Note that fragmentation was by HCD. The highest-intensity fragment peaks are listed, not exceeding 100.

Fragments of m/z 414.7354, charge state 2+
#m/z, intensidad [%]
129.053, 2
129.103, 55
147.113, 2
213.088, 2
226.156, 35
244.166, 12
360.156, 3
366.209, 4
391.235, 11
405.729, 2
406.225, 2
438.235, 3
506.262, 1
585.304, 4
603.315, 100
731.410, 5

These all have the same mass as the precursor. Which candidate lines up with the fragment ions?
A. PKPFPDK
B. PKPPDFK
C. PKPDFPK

PKPDFPK, listed as C. Per candidate, the matched b and y ions number 6 for A, 6 for B and 10 for C.

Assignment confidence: 98%
What each peak is: 147.113: y1; 244.166: y2; 391.235: y3; 506.262: y4; 603.315: y5; 731.410: y6; 366.209: y6^2+; 226.156: b2; 438.235: b4; 585.304: b5; 129.103: y1-18; 405.729: precursor-18^2+; 406.225: precursor-17^2+; 213.088: int(PD); 360.156: int(PDF)